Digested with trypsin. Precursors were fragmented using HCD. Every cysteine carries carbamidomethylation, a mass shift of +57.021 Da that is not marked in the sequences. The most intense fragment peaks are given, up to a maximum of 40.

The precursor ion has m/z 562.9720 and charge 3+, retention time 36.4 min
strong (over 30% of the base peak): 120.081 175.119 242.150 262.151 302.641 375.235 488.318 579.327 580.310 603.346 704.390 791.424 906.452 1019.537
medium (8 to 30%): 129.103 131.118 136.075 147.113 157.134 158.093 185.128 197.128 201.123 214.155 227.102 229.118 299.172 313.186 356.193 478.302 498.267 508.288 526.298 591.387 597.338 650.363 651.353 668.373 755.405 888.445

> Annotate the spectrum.
175.119: y(1) +R
262.151: y(2) +S
375.235: y(3) +I
488.318: y(4) +L
603.346: y(5) +D
704.390: y(6) +T
791.424: y(7) +S
906.452: y(8) +D
1019.537: y(9) +L
242.150: b(2) +QL
313.186: b(3) +A
526.298: b(5) +VN
597.338: b(6) +A
668.373: b(7) +A
158.093: y(1)-NH3
888.445: y(8)-H2O
508.288: b(5)-H2O
579.327: b(6)-H2O
580.310: b(6)-NH3
650.363: b(7)-H2O
651.353: b(7)-NH3
214.155: a(2)
157.134: internal-LA-CO
185.128: internal-LA
201.123: internal-IS
229.118: internal-LD
356.193: internal-AVNA

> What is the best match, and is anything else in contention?
1) QLAVNAALDSTDLISR: 99%

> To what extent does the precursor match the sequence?
The m/z calculates to 562.9722, so the error is -0.4 ppm.